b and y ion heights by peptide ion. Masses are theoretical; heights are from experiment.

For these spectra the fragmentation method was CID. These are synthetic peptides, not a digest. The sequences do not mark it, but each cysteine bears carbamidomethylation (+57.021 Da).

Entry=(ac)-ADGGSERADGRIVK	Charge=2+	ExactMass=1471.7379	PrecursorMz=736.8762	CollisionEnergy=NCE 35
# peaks
393.672(200) b8++
457.780(600) y8++
557.747(700) b11++
559.199(3899) b6
572.388(3401) y5
594.328(100) y11++
614.289(2900) b12++
622.839(9999) y12++
663.823(1899) b13++
680.352(1200) y13++
687.415(200) y6
715.301(500) b7
758.452(100) y7
901.365(3401) b9

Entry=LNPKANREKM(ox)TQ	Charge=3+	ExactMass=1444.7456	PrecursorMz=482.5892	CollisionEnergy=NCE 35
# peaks
228.134(1300) b2
461.724(3401) y7++
497.243(400) y8++
526.304(100) b9++
561.290(200) y9++
609.817(9999) y10++
650.346(400) b11++
666.838(600) y11++

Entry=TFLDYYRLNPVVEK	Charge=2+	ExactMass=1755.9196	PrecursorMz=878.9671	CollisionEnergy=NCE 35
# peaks
249.123(100) b2
276.155(700) y2
362.207(200) b3
375.224(2099) y3
474.292(300) y4
477.234(400) b4
571.345(4199) y5
593.798(600) b9++
640.298(200) b5
640.854(4599) y10++
642.325(1200) b10++
685.388(1000) y6
691.859(900) b11++
698.367(800) y11++
741.393(500) b12++
754.909(1100) y12++
798.472(700) y7
803.361(200) b6
805.914(300) b13++
828.443(700) y13++
954.573(1100) y8
959.462(1200) b7
1072.546(1400) b8
1117.636(1200) y9
1186.589(9999) b9
1280.700(1100) y10
1283.642(300) b10
1382.710(3999) b11
1395.727(800) y11
1481.779(5497) b12
1508.811(400) y12
1610.821(2300) b13

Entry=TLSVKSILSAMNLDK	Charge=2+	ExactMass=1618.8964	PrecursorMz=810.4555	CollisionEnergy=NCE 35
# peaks
262.140(439) y2
302.171(439) b3
365.229(110) b7++
375.224(330) y3
401.239(439) b4
465.287(220) b9++
489.267(989) y4
500.806(220) b10++
529.334(879) b5
546.292(110) y10++
566.326(220) b11++
610.339(1867) y11++
616.366(1318) b6
620.307(1428) y5
623.347(330) b12++
659.874(989) y12++
679.889(659) b13++
691.344(2527) y6
703.390(3735) y13++
729.451(1318) b7
737.403(330) b14++
759.932(549) y14++
778.376(6591) y7
842.535(1977) b8
891.460(4834) y8
929.567(769) b9
1000.604(330) b10
1004.544(3076) y9
1091.577(9999) y10
1131.644(549) b11
1219.672(3076) y11
1245.687(330) b12
1318.740(330) y12
1358.771(659) b13
1405.772(769) y13
1473.798(1208) b14

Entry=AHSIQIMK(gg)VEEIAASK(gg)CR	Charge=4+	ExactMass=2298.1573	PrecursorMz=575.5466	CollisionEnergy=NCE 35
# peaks
175.119(400) y1
209.103(1700) b2
245.790(300) y5+++
269.143(500) b5++
289.147(900) y3++
296.135(500) b3
325.685(800) b6++
332.663(3100) y4++
335.150(5698) y2
341.852(1000) b8+++
350.178(200) y8+++
368.182(4699) y5++
374.874(600) b9+++
391.205(1899) b7++
393.193(400) y9+++
403.701(3200) y6++
409.219(600) b4
417.889(400) b10+++
426.215(800) y10+++
460.243(3000) y7++
460.903(1500) b11+++
498.598(1600) b12+++
506.928(1700) y11+++
512.274(3798) b8++
522.277(2700) b13+++
524.764(1700) y8++
537.278(4599) b5
545.956(1600) b14+++
550.608(3798) y12+++
561.808(6298) b9++
588.303(1100) y13+++
589.285(1100) y9++
626.329(1200) b10++
630.989(1000) y14+++
638.819(4299) y10++
650.362(7699) b6
655.679(1700) b16+++
664.320(9999) y4
668.684(1800) y15+++
690.851(7997) b11++
697.694(3999) y16+++
709.022(1400) b17+++
735.357(9301) y5
743.381(800) y17+++
747.393(8998) b12++
759.888(5297) y11++
781.403(4699) b7
782.911(4399) b13++
806.394(5097) y6
818.430(2300) b14++
825.409(2199) y12++
861.946(300) b15++
881.951(1400) y13++
919.478(400) y7
945.980(500) y14++
1002.522(100) y15++
1023.540(300) b8
1048.520(200) y8
1177.563(200) y9
1276.631(100) y10
1380.694(100) b11

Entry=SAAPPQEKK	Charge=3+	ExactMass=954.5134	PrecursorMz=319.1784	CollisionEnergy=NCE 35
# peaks
147.113(200) y1
159.076(1200) b2
230.114(300) b3
275.208(300) y2
363.711(1800) y6++
399.229(9999) y7++
434.748(300) y8++

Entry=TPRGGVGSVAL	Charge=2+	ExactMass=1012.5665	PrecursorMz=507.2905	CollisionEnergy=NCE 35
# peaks
203.139(1999) y2
302.207(300) y3
355.209(400) b3
356.690(200) b8++
406.225(3501) b9++
408.240(300) y9++
441.743(9999) b10++
446.261(200) y5
456.767(200) y10++
568.320(700) b6
625.342(300) b7
659.372(100) y8
712.374(800) b8
811.442(4899) b9
815.473(200) y9
882.479(700) b10

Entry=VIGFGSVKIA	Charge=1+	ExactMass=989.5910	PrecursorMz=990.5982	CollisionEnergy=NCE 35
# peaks
331.234(200) y3
430.302(400) y4
561.303(200) b6
574.356(200) y6
660.372(1200) b7
721.424(300) y7
778.446(1300) y8
788.466(1400) b8
891.530(200) y9
901.551(9999) b9

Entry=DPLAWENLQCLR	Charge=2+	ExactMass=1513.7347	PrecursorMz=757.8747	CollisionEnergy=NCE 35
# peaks
288.203(615) y2
326.171(3230) b3
397.208(4460) b4
402.213(308) y6++
448.234(4152) y3
466.735(308) y7++
559.774(769) y8++
576.292(4921) y4
583.287(4152) b5
595.293(615) y9++
651.835(1077) y10++
689.376(1846) y5
700.361(2614) y11++
712.330(5078) b6
803.419(4460) y6
826.373(923) b7
932.462(6616) y7
939.457(3076) b8
1067.516(3076) b9
1118.541(9999) y8
1189.578(2768) y9
1227.546(615) b10
1302.662(308) y10
1340.630(1692) b11

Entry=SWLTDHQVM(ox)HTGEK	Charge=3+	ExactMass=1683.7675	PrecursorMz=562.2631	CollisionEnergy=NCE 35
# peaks
274.119(2600) b2
387.203(300) b3
434.225(100) y4
541.756(1100) y9++
571.283(100) y5
599.269(400) y10++
626.282(100) b10++
649.793(4199) y11++
706.335(9999) y12++
718.319(300) y6
769.838(800) b13++
799.375(100) y13++